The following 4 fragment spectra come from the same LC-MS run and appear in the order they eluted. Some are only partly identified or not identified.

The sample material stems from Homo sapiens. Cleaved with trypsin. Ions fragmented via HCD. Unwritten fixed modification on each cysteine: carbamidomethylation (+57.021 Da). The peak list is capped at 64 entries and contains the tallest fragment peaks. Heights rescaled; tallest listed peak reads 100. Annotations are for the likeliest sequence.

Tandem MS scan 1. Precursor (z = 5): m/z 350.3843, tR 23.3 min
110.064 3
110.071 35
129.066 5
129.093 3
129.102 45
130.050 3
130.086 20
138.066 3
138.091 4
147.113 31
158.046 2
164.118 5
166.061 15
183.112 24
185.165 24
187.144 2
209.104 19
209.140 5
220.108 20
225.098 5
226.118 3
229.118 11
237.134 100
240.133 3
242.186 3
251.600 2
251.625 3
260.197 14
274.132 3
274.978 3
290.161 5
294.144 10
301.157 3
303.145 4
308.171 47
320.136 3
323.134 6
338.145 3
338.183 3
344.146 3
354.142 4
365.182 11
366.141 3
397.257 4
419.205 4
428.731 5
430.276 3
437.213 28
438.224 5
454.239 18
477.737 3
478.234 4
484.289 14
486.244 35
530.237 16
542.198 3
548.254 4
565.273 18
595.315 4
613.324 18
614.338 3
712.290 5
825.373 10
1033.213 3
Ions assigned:
110.06: b2-H2O^2
110.07: imm(H)
129.10: y1-H2O
130.09: y1-NH3
147.11: y1
209.10: HA internal
209.14: a2
225.10: SH internal
229.12: LN[Deamidated] internal
237.13: b2
242.19: y2-H2O
260.20: y2
274.13: b5-H2O^2
290.16: b3-H2O
308.17: b3
320.14: HAE-H2O internal
338.15: HAE internal
338.18: SHI internal
344.15: LN[Deamidated]D internal
354.14: ESH internal
397.26: y3
419.21: b4-H2O
428.73: y7^2
437.21: b4
477.74: y8-NH3^2
478.23: y8-NH3^2 M+1
484.29: y4
486.24: y8^2
548.25: b5-NH3
565.27: b5
595.32: y5-H2O
613.32: y5
Interpretation: VHAEQVLN[Deamidated]DKESHIK
Match confidence: high, 99%

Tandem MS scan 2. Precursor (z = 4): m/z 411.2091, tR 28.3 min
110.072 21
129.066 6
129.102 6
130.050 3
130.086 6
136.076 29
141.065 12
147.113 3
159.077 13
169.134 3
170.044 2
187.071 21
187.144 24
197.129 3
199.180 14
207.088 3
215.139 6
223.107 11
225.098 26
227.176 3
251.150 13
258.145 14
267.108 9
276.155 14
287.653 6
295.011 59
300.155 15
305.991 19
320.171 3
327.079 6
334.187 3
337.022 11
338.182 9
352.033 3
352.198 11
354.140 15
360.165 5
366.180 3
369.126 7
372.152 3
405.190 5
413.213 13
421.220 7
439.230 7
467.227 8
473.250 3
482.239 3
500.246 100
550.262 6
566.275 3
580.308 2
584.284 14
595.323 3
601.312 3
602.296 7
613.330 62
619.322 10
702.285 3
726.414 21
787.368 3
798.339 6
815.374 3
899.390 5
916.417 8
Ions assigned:
110.07: imm(H)
129.10: y1-H2O
130.09: y1-NH3
136.08: imm(Y)
147.11: y1
159.08: GQ[Deamidated]-CO internal
187.07: GQ[Deamidated] internal
187.14: a2
197.13: b2-H2O
199.18: II-CO internal
207.09: HS-H2O internal
215.14: b2
225.10: HS internal
227.18: II internal
251.15: IH internal
258.15: y2-H2O
267.11: HE internal
276.16: y2
300.16: GQ[Deamidated]I internal
320.17: IHS-H2O internal
334.19: b3-H2O
338.18: IHS internal
352.20: b3
354.14: SHE internal
413.21: y3
421.22: b4-H2O
439.23: b4
467.23: ISHE internal
482.24: y4-H2O
500.25: y4
584.28: b5-H2O
595.32: y5-H2O
602.30: b5
613.33: y5
726.41: y6
787.37: b7
899.39: b8-NH3
916.42: b8
Interpretation: TIHSYQGQ[Deamidated]IISHEK
Match confidence: medium, 65%
Runners-up: TIHSYQ[Deamidated]GQIISHEK (very low, 35%)

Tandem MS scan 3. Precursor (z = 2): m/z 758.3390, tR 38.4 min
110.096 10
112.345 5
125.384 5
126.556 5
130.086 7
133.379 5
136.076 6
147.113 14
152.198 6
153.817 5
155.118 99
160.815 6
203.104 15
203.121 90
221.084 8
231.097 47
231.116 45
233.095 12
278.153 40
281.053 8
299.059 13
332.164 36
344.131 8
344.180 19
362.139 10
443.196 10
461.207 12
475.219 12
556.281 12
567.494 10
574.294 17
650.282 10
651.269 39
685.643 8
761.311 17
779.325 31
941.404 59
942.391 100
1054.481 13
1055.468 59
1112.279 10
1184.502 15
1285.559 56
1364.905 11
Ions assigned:
130.09: y1-NH3
136.08: imm(Y)
147.11: y1
203.10: TE-CO internal
203.12: a2
231.10: TE internal
231.12: b2
233.10: MT internal
278.15: y2
332.16: b3
344.18: TEL internal
362.14: MTE internal
443.20: b4-H2O
461.21: b4
475.22: MTEL internal
556.28: b5-H2O
574.29: b5
650.28: y5
761.31: y6-H2O
779.33: y6
942.39: y7
1055.47: y8
1285.56: y10
Interpretation: VMTELYQ[Deamidated]ENEMK
Match confidence: medium, 65%
Runners-up: VMTELYQEN[Deamidated]EMK (very low, 35%)

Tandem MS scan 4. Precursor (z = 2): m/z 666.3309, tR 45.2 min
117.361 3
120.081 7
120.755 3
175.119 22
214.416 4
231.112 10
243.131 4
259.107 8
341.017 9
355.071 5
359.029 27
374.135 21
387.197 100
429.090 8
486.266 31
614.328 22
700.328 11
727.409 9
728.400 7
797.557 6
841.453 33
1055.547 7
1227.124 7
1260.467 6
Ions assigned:
120.08: imm(F)
175.12: y1
259.11: b2-H2O
374.14: b3-H2O
387.20: y3
486.27: y4
614.33: y5
700.33: b6-H2O
727.41: y6
841.45: y7
1055.55: y9
Interpretation: Q[Deamidated]FDVNLQVPDR
Match confidence: high, 99%